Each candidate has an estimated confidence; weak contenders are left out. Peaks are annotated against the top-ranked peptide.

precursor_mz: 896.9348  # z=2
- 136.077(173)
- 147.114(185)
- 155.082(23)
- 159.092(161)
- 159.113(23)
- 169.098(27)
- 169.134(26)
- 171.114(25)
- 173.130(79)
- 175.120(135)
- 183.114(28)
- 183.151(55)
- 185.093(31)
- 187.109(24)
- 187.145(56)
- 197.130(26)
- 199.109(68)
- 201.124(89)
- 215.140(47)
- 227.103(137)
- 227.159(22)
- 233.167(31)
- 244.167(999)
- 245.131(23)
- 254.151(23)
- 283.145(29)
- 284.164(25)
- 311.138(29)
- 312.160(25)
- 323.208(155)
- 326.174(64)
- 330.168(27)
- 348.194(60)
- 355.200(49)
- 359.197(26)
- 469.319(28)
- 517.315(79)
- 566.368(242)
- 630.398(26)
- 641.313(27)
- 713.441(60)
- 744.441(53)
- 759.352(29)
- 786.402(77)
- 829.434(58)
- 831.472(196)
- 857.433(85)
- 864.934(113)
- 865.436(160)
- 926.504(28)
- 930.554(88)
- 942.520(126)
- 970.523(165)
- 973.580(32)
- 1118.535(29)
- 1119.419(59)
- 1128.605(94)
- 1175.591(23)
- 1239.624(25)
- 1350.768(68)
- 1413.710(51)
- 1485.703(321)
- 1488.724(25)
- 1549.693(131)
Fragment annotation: 147.114 -> y1 +K; 244.167 -> y2 +P; 359.197 -> y3 +D; 786.402 -> b6; 857.433 -> b7 +A; 970.523 -> b8 +I; 1549.693 -> b12; 759.352 -> y6-CH4SO; 641.313 -> b5-NH3; 1485.703 -> b12-CH4SO; 829.434 -> a7; 942.520 -> a8; 864.934 -> prec-CH4SO^2+; 159.092 -> imm W; 865.436 -> prec-CH4SO^2+ 13C
Proposed sequence: [Acetyl]-RMNTLQAIWMM[Oxidation]DPK
Probability correct: 20%
Other contenders: [Acetyl]-RMNTLQAIWM[Oxidation]MDPK, 15%
Neutral mass: 1791.855 Da

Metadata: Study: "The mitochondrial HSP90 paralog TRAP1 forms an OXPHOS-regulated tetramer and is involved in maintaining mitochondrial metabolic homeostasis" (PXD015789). The sample was prepared from Homo sapiens. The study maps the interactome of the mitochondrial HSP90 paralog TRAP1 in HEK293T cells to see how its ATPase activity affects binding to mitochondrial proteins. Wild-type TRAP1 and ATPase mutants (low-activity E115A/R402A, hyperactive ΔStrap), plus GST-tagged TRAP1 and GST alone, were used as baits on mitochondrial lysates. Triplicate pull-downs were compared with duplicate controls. Cleavage enzyme: trypsin. Spectra from Q Exactive, fragmentation method HCD.